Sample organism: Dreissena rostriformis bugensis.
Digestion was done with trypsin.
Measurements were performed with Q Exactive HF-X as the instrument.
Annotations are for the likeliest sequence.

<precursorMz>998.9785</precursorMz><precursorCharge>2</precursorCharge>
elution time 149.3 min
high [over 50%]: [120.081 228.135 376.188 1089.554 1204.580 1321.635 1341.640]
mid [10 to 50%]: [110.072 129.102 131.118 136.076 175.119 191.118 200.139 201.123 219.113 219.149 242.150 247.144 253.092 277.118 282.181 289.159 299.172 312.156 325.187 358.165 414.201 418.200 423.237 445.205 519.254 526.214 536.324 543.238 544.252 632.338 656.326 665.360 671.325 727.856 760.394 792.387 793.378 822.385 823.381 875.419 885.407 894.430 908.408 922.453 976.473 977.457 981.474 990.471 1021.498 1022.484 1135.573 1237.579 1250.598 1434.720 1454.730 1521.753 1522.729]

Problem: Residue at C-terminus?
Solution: R, arginine.

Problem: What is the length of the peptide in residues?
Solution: 18 residues in total.

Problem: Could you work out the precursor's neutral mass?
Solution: M = (m/z − 1.00728) × 2 = 1995.942 Da.

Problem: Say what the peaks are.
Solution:
immonium H	110.07
y1	175.12
a2	200.14
b2	228.14
internal QL	242.15
internal HD	253.09
y3	289.16
b3	299.17
b4	414.20
y4	418.20
y5	519.25
b5-NH3	526.21
b5	543.24
y6	632.34
b6	656.33
y12^2+	671.33
y13^2+	727.86
y7	760.39
y14^2+	792.39
b7	793.38
y8	875.42
y16^2+	885.41
b8	908.41
y9	976.47
precursor-NH3^2+	990.47
b9	1021.50
y10	1089.55
y11	1204.58
b11	1237.58
y12	1341.64
y13	1454.73

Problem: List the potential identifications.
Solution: {"NLADEIHDLTDQLTEGGR": "confident"}
Another precursor seems to contribute: VFEVSLADLQNDEITFR/2 at m/z 998.51, with b2 247.14, b3 376.19, y3 423.24, y5 665.36, y7 894.43, y8 1022.48, y9 1135.57, y10 1250.60, y11 1321.64, y12 1434.72, y13 1521.75